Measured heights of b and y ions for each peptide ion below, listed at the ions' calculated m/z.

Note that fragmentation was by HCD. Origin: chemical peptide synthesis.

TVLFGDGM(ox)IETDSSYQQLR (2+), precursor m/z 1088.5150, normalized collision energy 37
175.119 [28] = y1
201.123 [100] = b2
288.203 [11] = y2
314.207 [28] = b3
416.262 [14] = y3
544.320 [12] = y4
690.346 [3] = b7
707.383 [10] = y5
794.416 [15] = y6
881.448 [73] = y7
996.474 [25] = y8
1079.508 [3] = b10
1097.522 [45] = y9
1226.565 [51] = y10
1339.649 [27] = y11
1543.706 [2] = y13
1715.754 [2] = y15

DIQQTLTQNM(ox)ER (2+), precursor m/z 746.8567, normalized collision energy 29
175.119 [10] = y1
229.118 [31] = b2
304.162 [7] = y2
357.177 [30] = b3
397.677 [3] = y6(2+)
451.197 [6] = y3
454.219 [4] = y7(2+)
485.235 [11] = b4
565.240 [34] = y4
568.772 [1] = y9(2+)
586.283 [19] = b5
632.801 [6] = y10(2+)
693.298 [40] = y5
699.367 [3] = b6
794.346 [100] = y6
907.430 [56] = y7
1008.478 [67] = y8
1136.536 [51] = y9
1264.595 [10] = y10

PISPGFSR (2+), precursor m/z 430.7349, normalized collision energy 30
175.119 [4] = y1
211.144 [30] = b2
262.151 [1] = y2
282.150 [6] = y5(2+)
298.176 [20] = b3
325.666 [5] = y6(2+)
395.229 [1] = b4
409.219 [1] = y3
466.241 [5] = y4
563.294 [45] = y5
650.326 [100] = y6
763.410 [17] = y7

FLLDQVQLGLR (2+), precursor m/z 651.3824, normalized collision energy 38
175.119 [31] = y1
261.160 [75] = b2
288.203 [5] = y2
345.224 [29] = y3
374.244 [4] = b3
407.251 [1] = y7(2+)
458.309 [29] = y4
489.271 [4] = b4
586.367 [51] = y5
617.329 [1] = b5
685.436 [52] = y6
716.398 [1] = b6
813.494 [66] = y7
928.521 [100] = y8
1041.605 [96] = y9
1154.689 [6] = y10

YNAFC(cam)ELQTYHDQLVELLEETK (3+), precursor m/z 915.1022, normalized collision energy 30
147.113 [9] = y1
248.160 [25] = y2
278.114 [100] = b2
349.151 [55] = b3
506.246 [8] = y4
619.330 [10] = y5
727.380 [8] = y12(2+)
732.414 [11] = y6
861.456 [10] = y7
960.525 [11] = y8
980.007 [11] = y16(2+)
1044.528 [10] = y17(2+)
1124.544 [50] = y18(2+)
1198.078 [11] = y19(2+)
1233.597 [21] = y20(2+)

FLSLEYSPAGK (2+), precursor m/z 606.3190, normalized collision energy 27
147.113 [1] = y1
204.134 [3] = y2
261.160 [38] = b2
275.171 [1] = y3
348.192 [15] = b3
372.224 [20] = y4
376.185 [1] = y7(2+)
432.727 [1] = y8(2+)
459.256 [12] = y5
461.276 [1] = b4
476.243 [2] = y9(2+)
532.785 [2] = y10(2+)
590.318 [2] = b5
622.320 [25] = y6
751.362 [33] = y7
753.382 [1] = b6
840.414 [1] = b7
864.446 [19] = y8
951.478 [100] = y9
1008.504 [1] = b9
1064.562 [5] = y10

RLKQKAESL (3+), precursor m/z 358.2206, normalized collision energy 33
132.102 [100] = y1
219.134 [40] = y2
270.192 [39] = b2
327.724 [22] = b5(2+)
398.287 [47] = b3
471.280 [47] = b8(2+)
526.346 [48] = b4
654.441 [25] = b5

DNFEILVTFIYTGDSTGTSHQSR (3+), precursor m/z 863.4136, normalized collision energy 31
175.119 [20] = y1
230.077 [100] = b2
262.151 [11] = y2
377.146 [40] = b3
390.210 [29] = y3
506.188 [49] = b4
527.268 [12] = y4
566.753 [7] = y11(2+)
614.300 [16] = y5
617.276 [34] = y12(2+)
619.272 [19] = b5
698.808 [28] = y13(2+)
715.348 [16] = y6
732.356 [9] = b6
755.350 [22] = y14(2+)
772.370 [24] = y7
828.884 [8] = y15(2+)
873.417 [18] = y8
879.408 [28] = y16(2+)
928.942 [12] = y17(2+)
960.449 [43] = y9
985.484 [12] = y18(2+)
1075.476 [19] = y10
1106.548 [7] = y20(2+)
1132.498 [69] = y11
1233.545 [67] = y12
1396.609 [94] = y13
1509.693 [23] = y14
1656.761 [8] = y15
1757.809 [5] = y16

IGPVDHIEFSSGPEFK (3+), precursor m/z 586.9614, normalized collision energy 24
147.113 [2] = y1
171.113 [18] = b2
260.642 [1] = y4(2+)
268.166 [1] = b3
289.153 [1] = y5(2+)
294.181 [7] = y2
310.164 [1] = b6(2+)
332.669 [2] = y6(2+)
366.706 [1] = b7(2+)
367.234 [1] = b4
376.185 [2] = y7(2+)
423.224 [1] = y3
431.227 [5] = b8(2+)
449.719 [3] = y8(2+)
482.261 [1] = b5
504.761 [2] = b9(2+)
514.240 [1] = y9(2+)
520.277 [4] = y4
548.277 [1] = b10(2+)
570.782 [1] = y10(2+)
577.298 [6] = y5
591.793 [1] = b11(2+)
619.320 [5] = b6
639.312 [3] = y11(2+)
664.330 [9] = y6
668.830 [1] = b13(2+)
696.825 [7] = y12(2+)
732.404 [1] = b7
733.352 [1] = b14(2+)
746.359 [5] = y13(2+)
751.362 [9] = y7
794.886 [50] = y14(2+)
806.886 [1] = b15(2+)
823.396 [100] = y15(2+)
861.446 [2] = b8
898.430 [8] = y8
1008.515 [1] = b9
1027.473 [5] = y9
1095.547 [1] = b10
1140.557 [2] = y10
1239.600 [1] = b12
1277.616 [1] = y11
1392.643 [1] = y12
1491.711 [1] = y13

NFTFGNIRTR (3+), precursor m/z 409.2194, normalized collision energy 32
175.119 [44] = y1
262.119 [6] = b2
273.180 [3] = y4(2+)
276.167 [9] = y2
330.201 [3] = y5(2+)
358.712 [52] = y6(2+)
432.246 [97] = y7(2+)
482.770 [100] = y8(2+)
556.304 [18] = y9(2+)
716.416 [7] = y6
863.485 [4] = y7

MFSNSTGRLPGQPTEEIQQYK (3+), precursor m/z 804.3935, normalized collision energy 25
147.113 [9] = y1
279.116 [38] = b2
366.148 [8] = b3
438.235 [6] = y3
497.742 [6] = b9(2+)
566.293 [9] = y4
568.285 [67] = y9(2+)
638.809 [29] = b12(2+)
709.352 [22] = y12(2+)
808.420 [7] = y6
872.455 [23] = y15(2+)
922.979 [34] = y16(2+)
937.463 [11] = y7
966.495 [29] = y17(2+)
994.477 [18] = b9
1023.516 [21] = y18(2+)
1038.510 [11] = y8
1067.032 [100] = y19(2+)
1135.563 [56] = y9
1140.566 [13] = y20(2+)
1276.610 [26] = b12

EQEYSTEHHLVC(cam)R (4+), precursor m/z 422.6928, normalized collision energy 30
175.119 [15] = y1
258.108 [3] = b2
335.150 [28] = y2
342.684 [34] = y5(2+)
351.175 [4] = y8(3+)
380.186 [20] = y9(3+)
387.151 [4] = b3
411.214 [70] = y6(2+)
434.218 [46] = y3
434.540 [4] = y10(3+)
475.735 [26] = y7(2+)
526.259 [73] = y8(2+)
547.302 [47] = y4
569.775 [100] = y9(2+)
651.306 [17] = y10(2+)
684.361 [55] = y5
821.420 [9] = y6

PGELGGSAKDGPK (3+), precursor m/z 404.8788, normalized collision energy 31
147.113 [45] = y1
155.081 [46] = b2
244.166 [18] = y2
284.124 [42] = b3
301.187 [85] = y3
351.693 [18] = y7(2+)
380.203 [21] = y8(2+)
397.208 [21] = b4
408.714 [79] = y9(2+)
416.214 [36] = y4
456.725 [14] = b10(2+)
465.256 [67] = y10(2+)
485.235 [11] = b11(2+)
544.309 [35] = y5
558.288 [49] = y12(2+)
615.346 [21] = y6
702.378 [21] = y7
759.400 [28] = y8
816.421 [100] = y9

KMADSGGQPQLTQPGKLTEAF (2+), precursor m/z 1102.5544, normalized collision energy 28
166.086 [1] = y1
237.123 [2] = y2
260.143 [3] = b2
331.180 [7] = b3
366.166 [1] = y3
446.207 [37] = b4
467.214 [2] = y4
533.239 [5] = b5
557.271 [1] = b11(2+)
580.298 [3] = y5
590.260 [6] = b6
647.282 [9] = b7
708.393 [6] = y6
715.388 [3] = y13(2+)
720.351 [1] = b14(2+)
765.414 [6] = y7
775.340 [89] = b8
812.909 [4] = b16(2+)
862.467 [100] = y8
869.451 [36] = b17(2+)
872.393 [3] = b9
919.975 [19] = b18(2+)
972.987 [2] = y19(2+)
984.496 [31] = b19(2+)
990.525 [7] = y9
1000.452 [11] = b10
1020.015 [28] = b20(2+)
1038.507 [3] = y20(2+)
1091.573 [12] = y10
1113.536 [18] = b11
1204.657 [5] = y11
1214.583 [14] = b12
1342.642 [25] = b13
1429.769 [8] = y13